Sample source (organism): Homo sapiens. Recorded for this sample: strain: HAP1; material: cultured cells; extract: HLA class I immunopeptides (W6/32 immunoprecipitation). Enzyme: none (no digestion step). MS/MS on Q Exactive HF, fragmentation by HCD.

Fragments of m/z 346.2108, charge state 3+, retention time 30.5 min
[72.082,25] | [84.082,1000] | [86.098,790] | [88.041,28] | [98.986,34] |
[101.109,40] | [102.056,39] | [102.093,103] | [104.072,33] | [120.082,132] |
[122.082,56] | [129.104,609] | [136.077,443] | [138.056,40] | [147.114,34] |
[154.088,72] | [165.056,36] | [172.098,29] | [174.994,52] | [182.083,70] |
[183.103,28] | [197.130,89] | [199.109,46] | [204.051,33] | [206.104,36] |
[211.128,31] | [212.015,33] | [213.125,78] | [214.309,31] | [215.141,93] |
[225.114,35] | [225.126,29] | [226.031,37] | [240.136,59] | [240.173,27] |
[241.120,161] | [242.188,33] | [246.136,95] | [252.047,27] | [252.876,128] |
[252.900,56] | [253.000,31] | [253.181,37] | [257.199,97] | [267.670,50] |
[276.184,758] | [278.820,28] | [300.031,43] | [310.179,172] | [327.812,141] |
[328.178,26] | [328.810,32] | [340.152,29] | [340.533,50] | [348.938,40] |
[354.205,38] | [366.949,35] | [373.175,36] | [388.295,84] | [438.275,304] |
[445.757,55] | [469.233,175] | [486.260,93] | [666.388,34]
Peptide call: KEIDIKKY
Estimated probability: 0.99
PTMs: none; Theoretical neutral mass: 1035.5964 Da; Error: +13.6 ppm; Matched intensity: 62%; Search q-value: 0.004; Organism: Homo sapiens; Neutral mass: 1035.611 Da; Order not fixed by the main ion series: K1-I3
Fragment ions: 84.082 imm K-NH3; 86.098 imm L/I; 88.041 imm D; 101.109 a(1); 102.056 imm E; 136.077 imm Y; 182.083 y(1); 211.128 y(3)-NH3++; 240.136 b(2)-H2O; 241.120 b(2)-NH3; 242.188 internal-IK; 257.199 internal-KK; 267.670 y(4)-NH3++; 276.184 y(4)++; 310.179 y(2); 340.533 p-NH3+++; 354.205 b(3)-NH3; 438.275 y(3); 445.757 y(7)-H2O++; 469.233 b(4)-NH3; 486.260 b(4); 666.388 y(5)